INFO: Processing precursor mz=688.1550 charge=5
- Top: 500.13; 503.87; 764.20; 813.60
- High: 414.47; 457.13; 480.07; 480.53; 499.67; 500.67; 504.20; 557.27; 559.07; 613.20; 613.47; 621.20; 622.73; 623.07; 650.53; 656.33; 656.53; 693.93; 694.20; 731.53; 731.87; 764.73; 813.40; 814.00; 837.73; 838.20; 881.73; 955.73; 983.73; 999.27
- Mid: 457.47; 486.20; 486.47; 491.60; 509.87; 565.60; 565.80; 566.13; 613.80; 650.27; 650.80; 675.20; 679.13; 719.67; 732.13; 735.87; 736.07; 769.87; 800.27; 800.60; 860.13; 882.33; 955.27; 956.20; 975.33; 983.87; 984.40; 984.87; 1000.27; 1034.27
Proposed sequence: (+304.21)-FNK(+304.21)DQQSAFYEILNMPNLNEEQR
Estimated confidence: 0.99
Could also be: none found
Elemental formula: C139[13C]14H236N36[15N]4O47S
Backbone bonds with an ion: 6 of 22
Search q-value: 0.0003
Taxon: Staphylococcus aureus
Observed mass: 3435.739 Da
Stretches of unproven order: F1-A8, I12-M15, P16-L18, N19-R23
Identified fragments: 500.13 b3^2 or y8^2; 675.20 y5; 735.87 y12^2; 764.73 b8^2; 800.60 y13^2; 838.20 b9^2; 955.73 y15^2; 984.40 b11^2; 999.27 y8; 1000.27 y8 M+1

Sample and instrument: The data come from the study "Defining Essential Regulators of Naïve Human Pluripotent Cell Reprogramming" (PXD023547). The biological source of the sample is Homo sapiens. The sample: material: pluripotent stem cell chromatin; extract: anti-PCGF3+5 chromatin immunoprecipitation (RIME). Cleavage enzyme: trypsin. Instrument and fragmentation method: Orbitrap Fusion Lumos, CID. Fragment masses are of low resolution, good to about 0.5 m/z.